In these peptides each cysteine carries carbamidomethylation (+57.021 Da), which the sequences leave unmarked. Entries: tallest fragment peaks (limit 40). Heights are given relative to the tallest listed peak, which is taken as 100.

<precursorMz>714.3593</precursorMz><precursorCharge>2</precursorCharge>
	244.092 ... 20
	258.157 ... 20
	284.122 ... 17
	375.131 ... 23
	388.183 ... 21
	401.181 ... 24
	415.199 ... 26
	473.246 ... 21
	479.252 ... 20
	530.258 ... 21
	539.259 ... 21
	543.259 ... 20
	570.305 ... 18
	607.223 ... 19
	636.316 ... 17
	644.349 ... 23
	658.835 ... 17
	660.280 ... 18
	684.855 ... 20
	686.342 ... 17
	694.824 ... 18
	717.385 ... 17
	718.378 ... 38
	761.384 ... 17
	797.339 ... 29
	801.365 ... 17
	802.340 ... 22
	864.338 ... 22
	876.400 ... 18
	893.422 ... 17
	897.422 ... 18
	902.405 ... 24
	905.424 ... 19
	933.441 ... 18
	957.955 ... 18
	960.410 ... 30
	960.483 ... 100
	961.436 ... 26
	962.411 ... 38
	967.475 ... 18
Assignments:
- y6, 797.339
- y7 +Y, 960.410
Peptide matches:
  LLQLYEYENSR, 60%
Measured neutral mass: 1426.704 Da

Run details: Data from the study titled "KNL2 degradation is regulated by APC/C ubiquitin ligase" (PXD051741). This one is from Arabidopsis thaliana. Experimental condition: extract: IgG bead affinity purification, in-gel tryptic digest. The sample was digested using trypsin. Data were collected on maXis.